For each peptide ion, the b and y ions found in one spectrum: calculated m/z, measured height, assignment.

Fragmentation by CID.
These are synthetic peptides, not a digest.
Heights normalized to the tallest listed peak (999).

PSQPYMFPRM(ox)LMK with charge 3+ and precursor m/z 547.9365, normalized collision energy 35
185.092: 35 b2 / 196.122: 1 y3^2 / 278.153: 6 y2 / 313.151: 49 b3 / 347.691: 4 y5^2 / 391.237: 11 y3 / 396.217: 14 y6^2 / 410.203: 24 b4 /
469.751: 43 y7^2 / 538.273: 265 y4 / 552.768: 1 b9^2 / 573.267: 10 b5 / 616.803: 53 y9^2 / 626.286: 11 b10^2 / 665.329: 999 y10^2 / 694.374: 7 y5 /
704.307: 25 b6 / 729.359: 163 y11^2 / 748.348: 38 b12^2 / 772.875: 341 y12^2 / 791.427: 41 y6 / 851.376: 18 b7 / 938.495: 16 y7 / 948.428: 10 b8 /
1069.536: 12 y8 / 1104.530: 1 b9 / 1232.599: 4 y9 / 1251.565: 1 b10 / 1329.652: 5 y10 / 1364.649: 1 b11

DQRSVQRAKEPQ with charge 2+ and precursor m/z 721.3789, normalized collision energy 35
244.093: 667 b2 / 244.129: 667 y2 / 373.172: 326 y3 / 400.194: 72 b3 / 471.249: 79 b8^2 / 478.270: 112 y8^2 / 487.226: 104 b4 / 572.304: 339 y5 /
586.294: 778 b5 / 599.818: 341 b10^2 / 648.344: 999 b11^2 / 663.865: 527 y11^2 / 714.353: 93 b6 / 728.405: 15 y6 / 856.464: 100 y7 / 870.454: 89 b7 /
941.491: 160 b8 / 955.532: 241 y8 / 1042.564: 39 y9 / 1069.586: 246 b9 / 1198.629: 288 b10 / 1198.665: 288 y10 / 1295.682: 716 b11

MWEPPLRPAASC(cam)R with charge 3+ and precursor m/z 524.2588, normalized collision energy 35
168.078: 1 y2^2 / 175.119: 5 y1 / 211.594: 1 y3^2 / 247.113: 2 y4^2 / 282.632: 1 y5^2 / 318.127: 227 b2 / 331.158: 9 y6^2 / 335.150: 2 y2 /
409.208: 21 y7^2 / 422.182: 6 y3 / 447.170: 169 b3 / 455.734: 26 b7^2 / 465.751: 7 y8^2 / 493.219: 12 y4 / 504.260: 7 b8^2 / 544.222: 3 b4 /
562.803: 999 y10^2 / 575.297: 4 b10^2 / 618.813: 87 b11^2 / 627.325: 907 y11^2 / 641.275: 6 b5 / 661.309: 22 y6 / 698.829: 7 b12^2 / 720.364: 302 y12^2 /
754.359: 6 b6 / 817.410: 2 y7 / 910.460: 3 b7 / 930.494: 1 y8

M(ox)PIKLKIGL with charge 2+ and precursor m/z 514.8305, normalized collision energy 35
189.123: 246 y2 / 245.095: 263 b2 / 272.197: 2 y5^2 / 300.183: 14 b5^2 / 302.207: 212 y3 / 336.244: 47 y6^2 / 358.180: 520 b3 / 364.230: 93 b6^2 /
392.786: 420 y7^2 / 420.772: 806 b7^2 / 430.302: 431 y4 / 441.313: 541 y8^2 / 449.283: 850 b8^2 / 486.274: 165 b4 / 543.386: 919 y5 / 599.359: 215 b5 /
671.481: 999 y6 / 727.453: 343 b6 / 784.565: 603 y7 / 840.538: 208 b7 / 881.618: 266 y8 / 897.559: 56 b8

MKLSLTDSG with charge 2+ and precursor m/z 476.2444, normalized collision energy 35
163.071: 274 y2 / 230.633: 2 b4^2 / 260.143: 731 b2 / 278.098: 220 y3 / 287.175: 3 b5^2 / 337.699: 6 b6^2 / 373.227: 263 b3 / 379.146: 539 y4 /
395.212: 127 b7^2 / 410.724: 8 y8^2 / 438.728: 875 b8^2 / 460.259: 465 b4 / 492.230: 375 y5 / 573.343: 999 b5 / 579.262: 233 y6 / 674.391: 782 b6 /
692.346: 902 y7 / 789.417: 614 b7 / 820.441: 315 y8 / 876.450: 31 b8

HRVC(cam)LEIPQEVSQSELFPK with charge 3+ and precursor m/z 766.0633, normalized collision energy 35
244.166: 84 y2 / 277.137: 5 b4^2 / 294.167: 9 b2 / 317.184: 4 y5^2 / 333.679: 7 b5^2 / 391.234: 93 y3 / 393.236: 8 b3 / 398.200: 93 b6^2 /
454.742: 136 b7^2 / 468.245: 11 y8^2 / 503.269: 30 b8^2 / 504.318: 38 y4 / 517.779: 14 y9^2 / 553.266: 18 b4 / 567.298: 87 b9^2 / 582.301: 6 y10^2 /
631.819: 244 b10^2 / 633.361: 68 y5 / 666.350: 26 b5 / 681.353: 422 b11^2 / 694.856: 999 y12^2 / 720.393: 86 y6 / 724.869: 136 b12^2 / 751.398: 51 y13^2 /
788.899: 50 b13^2 / 795.393: 108 b6 / 815.920: 10 y14^2 / 832.415: 49 b14^2 / 848.451: 62 y7 / 872.462: 6 y15^2 / 896.936: 56 b15^2 / 908.477: 598 b7 /
935.483: 259 y8 / 952.477: 2 y16^2 / 953.478: 323 b16^2 / 1002.011: 10 y17^2 / 1005.530: 3 b8 / 1027.012: 703 b17^2 / 1034.552: 114 y9 / 1075.539: 27 b18^2 /
1080.062: 2 y18^2 / 1133.588: 21 b9 / 1163.594: 72 y10 / 1262.631: 19 b10 / 1291.653: 12 y11 / 1361.699: 4 b11 / 1388.706: 89 y12 / 1501.790: 6 y13 /
1630.832: 1 y14

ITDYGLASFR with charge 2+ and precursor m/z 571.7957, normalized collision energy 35
175.119: 38 y1 / 215.139: 186 b2 / 297.174: 2 y5^2 / 322.187: 171 y2 / 330.166: 119 b3 / 407.216: 12 y7^2 / 409.219: 392 y3 / 464.730: 44 y8^2 /
480.257: 476 y4 / 493.229: 138 b4 / 515.254: 94 y9^2 / 550.251: 161 b5 / 593.341: 155 y5 / 650.362: 623 y6 / 663.335: 199 b6 / 734.372: 204 b7 /
813.425: 327 y7 / 821.404: 108 b8 / 928.452: 999 y8 / 968.472: 87 b9 / 1029.500: 210 y9

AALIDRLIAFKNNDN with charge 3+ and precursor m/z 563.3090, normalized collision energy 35
248.088: 10 y2 / 256.166: 89 b3 / 302.638: 2 y5^2 / 320.692: 9 b6^2 / 369.250: 52 b4 / 376.172: 118 y6^2 / 377.235: 191 b7^2 / 411.691: 294 y7^2 /
433.777: 394 b8^2 / 468.233: 104 y8^2 / 469.295: 232 b9^2 / 476.174: 29 y4 / 484.277: 21 b5 / 524.775: 16 y9^2 / 602.825: 29 y10^2 / 604.269: 162 y5 /
606.877: 16 b11^2 / 640.378: 54 b6 / 660.339: 484 y11^2 / 663.898: 16 b12^2 / 716.881: 313 y12^2 / 720.920: 83 b13^2 / 751.337: 348 y6 / 753.462: 476 b7 /
773.423: 860 y13^2 / 778.433: 999 b14^2 / 808.941: 36 y14^2 / 822.374: 687 y7 / 866.546: 181 b8 / 935.458: 30 y8 / 937.583: 77 b9 / 1048.542: 2 y9 /
1084.651: 12 b10